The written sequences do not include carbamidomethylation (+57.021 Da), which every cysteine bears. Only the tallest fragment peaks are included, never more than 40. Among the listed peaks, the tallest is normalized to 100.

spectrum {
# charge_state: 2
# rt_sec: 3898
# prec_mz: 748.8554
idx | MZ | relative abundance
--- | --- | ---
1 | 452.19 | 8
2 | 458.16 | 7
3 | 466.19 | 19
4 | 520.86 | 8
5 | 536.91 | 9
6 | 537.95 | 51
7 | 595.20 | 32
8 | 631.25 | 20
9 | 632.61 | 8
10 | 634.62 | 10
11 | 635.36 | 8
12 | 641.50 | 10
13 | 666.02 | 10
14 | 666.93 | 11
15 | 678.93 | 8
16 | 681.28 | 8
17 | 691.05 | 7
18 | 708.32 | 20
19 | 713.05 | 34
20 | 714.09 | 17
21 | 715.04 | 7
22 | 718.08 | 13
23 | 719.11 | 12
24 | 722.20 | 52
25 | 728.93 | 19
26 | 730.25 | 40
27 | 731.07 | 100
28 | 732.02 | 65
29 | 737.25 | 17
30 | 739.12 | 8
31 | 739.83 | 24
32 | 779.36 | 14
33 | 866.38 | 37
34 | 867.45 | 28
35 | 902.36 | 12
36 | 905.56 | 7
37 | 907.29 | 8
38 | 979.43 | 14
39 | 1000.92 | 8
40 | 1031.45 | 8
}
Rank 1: LDECLSAIESFGR
Estimated probability: 99%
Other candidates: nothing close
Mods: only the fixed ones
Molecular formula: C63H101N17O23S
Mass error: -1.0 ppm
Share of listed intensity explained: 25%
Cleavages seen: 6 of 12
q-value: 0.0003
Precursor neutral mass: 1495.696 Da
Order not shown by the fragments: L1-C4, S10-R13
Interpreted peaks: 466.19 y4, 595.20 y5, 631.25 b5, 708.32 y6, 739.83 parent-H2O++, 779.36 y7, 866.38 y8, 902.36 b8, 979.43 y9, 1031.45 b9

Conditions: Digestion protease: trypsin. Fragmentation was carried out by CID. Fragments were measured at unit resolution, so match them within 0.5 m/z.